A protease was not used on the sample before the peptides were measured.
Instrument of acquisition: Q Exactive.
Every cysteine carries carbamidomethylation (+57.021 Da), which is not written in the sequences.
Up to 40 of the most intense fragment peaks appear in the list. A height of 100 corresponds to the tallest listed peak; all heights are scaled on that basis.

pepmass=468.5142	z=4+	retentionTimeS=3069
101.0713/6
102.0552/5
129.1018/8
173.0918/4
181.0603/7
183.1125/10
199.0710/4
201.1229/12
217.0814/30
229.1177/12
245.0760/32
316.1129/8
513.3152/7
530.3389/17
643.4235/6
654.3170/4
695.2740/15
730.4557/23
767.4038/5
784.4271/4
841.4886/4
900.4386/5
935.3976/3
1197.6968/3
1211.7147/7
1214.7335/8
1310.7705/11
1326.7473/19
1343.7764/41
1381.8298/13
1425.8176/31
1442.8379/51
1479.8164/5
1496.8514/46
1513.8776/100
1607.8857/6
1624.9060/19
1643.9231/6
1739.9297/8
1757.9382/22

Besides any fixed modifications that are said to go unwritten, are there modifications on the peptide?
No modifications to list.

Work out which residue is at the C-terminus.
N = asparagine.

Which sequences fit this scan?
- LDEAVERSLQSILRKN 0.99

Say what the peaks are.
1513.8776	y13
1442.8379	y12
1496.8514	y13-NH3
1343.7764	y11
245.0760	internal DE
1425.8176	y12-NH3
217.0814	internal DE-CO
730.4557	y6
1757.9382	y15
1624.9060	y14-H2O
1326.7473	y11-NH3
530.3389	y4
229.1177	b2
201.1229	a2
316.1129	internal DEA
1214.7335	y10
1739.9297	y15-H2O
513.3152	y4-NH3
643.4235	y5
101.0713	imm. Q
102.0552	imm. E
900.4386	b8
841.4886	y7-NH3
1197.6968	y10-NH3

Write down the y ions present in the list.
y4, y5, y6, y10, y11, y12, y13 and y15.